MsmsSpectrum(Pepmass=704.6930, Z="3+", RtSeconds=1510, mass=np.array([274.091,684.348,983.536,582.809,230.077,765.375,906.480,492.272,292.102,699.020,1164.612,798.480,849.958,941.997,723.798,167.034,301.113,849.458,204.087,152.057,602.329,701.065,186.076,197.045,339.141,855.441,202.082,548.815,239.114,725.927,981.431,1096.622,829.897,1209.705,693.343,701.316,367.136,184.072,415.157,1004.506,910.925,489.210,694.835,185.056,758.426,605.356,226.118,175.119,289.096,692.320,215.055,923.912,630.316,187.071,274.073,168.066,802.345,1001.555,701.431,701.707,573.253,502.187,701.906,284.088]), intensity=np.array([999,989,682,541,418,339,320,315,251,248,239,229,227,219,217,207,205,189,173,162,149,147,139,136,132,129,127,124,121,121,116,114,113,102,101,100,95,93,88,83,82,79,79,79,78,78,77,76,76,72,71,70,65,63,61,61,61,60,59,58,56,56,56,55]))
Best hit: NDANSC[Carbamidomethyl]QIIIPQNQVNRK 0.99
Mods: carbamidomethylation on C6; Chemical formula: C86H146N30O30S; Precursor mass error: +1.4 ppm; Share of listed intensity explained: 35%; Cleavages seen: 9 of 17; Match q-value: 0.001; Precursor neutral mass: 2111.057 Da; Cleavage: one end was not made by the enzyme
Peak assignments: {"y8": 983.536, "b2": 230.077, "y15++": 906.480, "y8++": 492.272, "precursor-NH3+++": 699.020, "y14++ isotope": 849.958, "y16++": 941.997, "b3": 301.113, "y14++": 849.458, "a2": 202.082, "y9++": 548.815, "y12++": 725.927, "y9": 1096.622, "y10": 1209.705, "b4": 415.157, "internal-SC[Carbamidomethyl]QI": 489.210, "y6": 758.426, "y10++": 605.356, "b5": 502.187, "b3-NH3": 284.088}

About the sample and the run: Tissue samples come in paired C and N pieces from nine donors (G2–G10), possibly cancer and adjacent normal tissue. Plasma and RB samples were processed in triplicate with additional pretreatment variants (SMSC, RPR). Enzyme used for proteolysis: trypsin. Fragmentation was done with HCD.